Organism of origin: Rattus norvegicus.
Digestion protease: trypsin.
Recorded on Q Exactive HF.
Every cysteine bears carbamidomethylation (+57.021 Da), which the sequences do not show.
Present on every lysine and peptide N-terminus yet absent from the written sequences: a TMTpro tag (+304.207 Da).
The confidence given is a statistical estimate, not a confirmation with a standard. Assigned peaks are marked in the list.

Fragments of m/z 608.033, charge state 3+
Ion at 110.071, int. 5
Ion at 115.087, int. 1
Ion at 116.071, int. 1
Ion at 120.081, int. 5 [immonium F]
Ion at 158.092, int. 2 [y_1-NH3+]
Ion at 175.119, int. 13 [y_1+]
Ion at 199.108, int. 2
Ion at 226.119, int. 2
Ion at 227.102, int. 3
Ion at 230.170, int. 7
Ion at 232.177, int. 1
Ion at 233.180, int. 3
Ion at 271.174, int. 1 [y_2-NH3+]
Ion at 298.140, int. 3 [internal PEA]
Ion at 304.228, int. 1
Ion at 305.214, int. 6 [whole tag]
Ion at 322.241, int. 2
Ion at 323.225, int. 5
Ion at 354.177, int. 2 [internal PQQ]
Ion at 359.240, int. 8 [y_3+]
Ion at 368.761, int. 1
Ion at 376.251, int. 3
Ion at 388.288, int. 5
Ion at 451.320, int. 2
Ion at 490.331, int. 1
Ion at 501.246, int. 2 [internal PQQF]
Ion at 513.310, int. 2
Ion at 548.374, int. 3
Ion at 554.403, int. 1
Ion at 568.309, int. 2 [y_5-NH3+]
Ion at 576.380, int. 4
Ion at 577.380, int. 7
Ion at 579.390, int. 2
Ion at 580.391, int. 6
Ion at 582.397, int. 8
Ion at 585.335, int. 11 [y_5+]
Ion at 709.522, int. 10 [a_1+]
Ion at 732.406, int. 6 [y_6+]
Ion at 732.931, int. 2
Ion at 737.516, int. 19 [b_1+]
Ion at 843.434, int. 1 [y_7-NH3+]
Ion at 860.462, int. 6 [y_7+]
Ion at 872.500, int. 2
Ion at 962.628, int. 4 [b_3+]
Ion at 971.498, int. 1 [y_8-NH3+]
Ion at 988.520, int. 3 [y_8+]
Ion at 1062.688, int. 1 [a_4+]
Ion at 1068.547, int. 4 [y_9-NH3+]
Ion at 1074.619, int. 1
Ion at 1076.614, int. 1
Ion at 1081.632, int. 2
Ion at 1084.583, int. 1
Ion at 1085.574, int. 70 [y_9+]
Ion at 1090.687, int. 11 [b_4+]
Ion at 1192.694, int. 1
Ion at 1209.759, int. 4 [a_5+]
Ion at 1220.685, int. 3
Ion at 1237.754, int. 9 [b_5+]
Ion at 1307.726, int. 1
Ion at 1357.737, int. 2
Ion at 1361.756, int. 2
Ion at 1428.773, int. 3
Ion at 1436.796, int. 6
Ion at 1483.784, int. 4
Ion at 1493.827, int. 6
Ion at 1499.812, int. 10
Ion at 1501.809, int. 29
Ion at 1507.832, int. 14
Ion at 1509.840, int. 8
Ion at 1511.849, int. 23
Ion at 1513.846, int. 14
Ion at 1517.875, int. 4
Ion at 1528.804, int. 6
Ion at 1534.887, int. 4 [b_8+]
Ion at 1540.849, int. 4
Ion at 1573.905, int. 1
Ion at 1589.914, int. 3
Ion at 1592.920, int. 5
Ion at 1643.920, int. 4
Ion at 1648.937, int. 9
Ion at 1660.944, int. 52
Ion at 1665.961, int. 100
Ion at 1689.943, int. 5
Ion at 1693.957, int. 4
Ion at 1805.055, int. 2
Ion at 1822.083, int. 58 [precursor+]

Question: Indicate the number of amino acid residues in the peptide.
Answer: 10 residues long.

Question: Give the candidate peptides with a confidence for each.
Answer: KPQQFPEALR
How sure: 0.99

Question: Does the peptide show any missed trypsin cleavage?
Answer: It has none.

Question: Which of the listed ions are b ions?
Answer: b1, b3, b4, b5 and b8.

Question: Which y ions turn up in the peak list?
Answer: y1, y3, y5, y6, y7, y8 and y9.

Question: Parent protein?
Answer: Integrin subunit alpha D (Itgam, A0A0G2K4L8), residues 133 to 142 (other genes whose proteins hold it: 1).